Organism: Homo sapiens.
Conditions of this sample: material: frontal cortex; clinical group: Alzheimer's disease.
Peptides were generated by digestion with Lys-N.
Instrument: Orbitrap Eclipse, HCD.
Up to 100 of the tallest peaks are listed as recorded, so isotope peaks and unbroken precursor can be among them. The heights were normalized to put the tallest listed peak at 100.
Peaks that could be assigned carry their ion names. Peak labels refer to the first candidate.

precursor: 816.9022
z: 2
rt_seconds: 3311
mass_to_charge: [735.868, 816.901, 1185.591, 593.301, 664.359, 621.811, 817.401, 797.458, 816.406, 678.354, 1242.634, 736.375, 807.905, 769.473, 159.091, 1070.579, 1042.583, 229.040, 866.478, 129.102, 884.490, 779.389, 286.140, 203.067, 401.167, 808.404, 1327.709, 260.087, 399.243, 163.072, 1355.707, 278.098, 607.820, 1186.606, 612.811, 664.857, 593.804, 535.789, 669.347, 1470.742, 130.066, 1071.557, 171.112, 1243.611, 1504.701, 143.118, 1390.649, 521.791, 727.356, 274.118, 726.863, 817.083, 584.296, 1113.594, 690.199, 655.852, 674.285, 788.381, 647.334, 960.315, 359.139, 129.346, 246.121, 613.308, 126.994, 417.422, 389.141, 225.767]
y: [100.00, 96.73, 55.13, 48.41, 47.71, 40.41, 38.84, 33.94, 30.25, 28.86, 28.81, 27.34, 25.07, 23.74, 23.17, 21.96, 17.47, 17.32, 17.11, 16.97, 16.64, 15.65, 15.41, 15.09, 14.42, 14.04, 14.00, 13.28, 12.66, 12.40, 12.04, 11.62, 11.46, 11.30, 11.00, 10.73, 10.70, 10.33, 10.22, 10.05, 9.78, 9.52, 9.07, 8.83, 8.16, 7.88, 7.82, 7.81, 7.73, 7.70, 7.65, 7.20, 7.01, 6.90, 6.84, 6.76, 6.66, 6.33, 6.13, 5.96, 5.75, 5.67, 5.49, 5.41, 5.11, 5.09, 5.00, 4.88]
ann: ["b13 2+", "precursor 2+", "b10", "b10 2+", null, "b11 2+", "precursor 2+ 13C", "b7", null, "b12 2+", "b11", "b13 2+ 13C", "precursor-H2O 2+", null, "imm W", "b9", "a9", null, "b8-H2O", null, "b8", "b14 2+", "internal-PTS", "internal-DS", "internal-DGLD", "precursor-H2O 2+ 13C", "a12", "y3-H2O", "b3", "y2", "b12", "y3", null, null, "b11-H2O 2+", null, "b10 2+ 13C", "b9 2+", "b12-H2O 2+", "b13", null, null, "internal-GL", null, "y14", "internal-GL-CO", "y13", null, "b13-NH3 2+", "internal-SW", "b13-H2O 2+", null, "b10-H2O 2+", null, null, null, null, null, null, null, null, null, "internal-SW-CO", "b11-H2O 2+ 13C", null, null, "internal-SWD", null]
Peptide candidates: {"KNRPTSISWDGLDSG": 0.99}
Modified residues: none; Monoisotopic mass: 1631.7903 Da; Precursor error: -0.3 ppm; Explained intensity: 76%; Observed mass: 1631.790 Da